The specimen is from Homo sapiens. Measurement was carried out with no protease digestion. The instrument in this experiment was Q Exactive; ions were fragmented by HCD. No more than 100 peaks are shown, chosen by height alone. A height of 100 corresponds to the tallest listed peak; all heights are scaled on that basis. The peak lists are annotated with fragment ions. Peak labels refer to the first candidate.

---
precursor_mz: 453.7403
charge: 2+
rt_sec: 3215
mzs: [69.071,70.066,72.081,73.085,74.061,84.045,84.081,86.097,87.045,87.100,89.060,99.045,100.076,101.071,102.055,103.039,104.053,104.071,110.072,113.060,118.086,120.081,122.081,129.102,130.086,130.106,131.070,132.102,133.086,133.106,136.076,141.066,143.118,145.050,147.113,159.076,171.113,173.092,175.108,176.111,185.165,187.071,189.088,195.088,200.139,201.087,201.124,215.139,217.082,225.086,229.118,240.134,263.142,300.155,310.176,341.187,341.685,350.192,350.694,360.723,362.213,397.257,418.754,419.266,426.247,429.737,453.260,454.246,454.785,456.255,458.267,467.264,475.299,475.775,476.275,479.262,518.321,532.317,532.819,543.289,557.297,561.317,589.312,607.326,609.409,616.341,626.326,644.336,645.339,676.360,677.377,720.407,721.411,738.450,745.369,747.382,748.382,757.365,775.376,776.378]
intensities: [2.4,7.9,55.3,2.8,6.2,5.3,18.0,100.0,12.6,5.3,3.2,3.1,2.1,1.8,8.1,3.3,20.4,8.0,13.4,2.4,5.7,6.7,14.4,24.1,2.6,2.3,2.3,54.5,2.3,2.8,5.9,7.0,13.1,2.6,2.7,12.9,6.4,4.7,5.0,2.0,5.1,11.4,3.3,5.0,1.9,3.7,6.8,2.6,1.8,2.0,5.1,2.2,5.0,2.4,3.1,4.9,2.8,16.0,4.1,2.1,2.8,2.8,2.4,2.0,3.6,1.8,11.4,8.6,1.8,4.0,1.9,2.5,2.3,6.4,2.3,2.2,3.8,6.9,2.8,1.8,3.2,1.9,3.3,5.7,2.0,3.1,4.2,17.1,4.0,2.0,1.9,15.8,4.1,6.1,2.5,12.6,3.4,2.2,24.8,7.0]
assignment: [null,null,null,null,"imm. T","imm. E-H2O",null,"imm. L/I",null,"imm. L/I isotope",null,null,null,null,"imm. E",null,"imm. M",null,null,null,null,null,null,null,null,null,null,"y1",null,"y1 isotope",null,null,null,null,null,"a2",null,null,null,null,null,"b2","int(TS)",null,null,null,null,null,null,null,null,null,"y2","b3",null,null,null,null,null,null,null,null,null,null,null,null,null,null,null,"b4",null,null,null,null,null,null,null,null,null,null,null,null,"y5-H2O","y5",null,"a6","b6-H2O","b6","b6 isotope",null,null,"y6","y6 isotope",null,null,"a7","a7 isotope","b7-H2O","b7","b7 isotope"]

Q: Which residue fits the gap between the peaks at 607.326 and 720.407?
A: Gap of 113.081 observed, consistent with residue mass 113.084 for leucine or isoleucine (L/I).

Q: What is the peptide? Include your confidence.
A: GELRTSML 0.99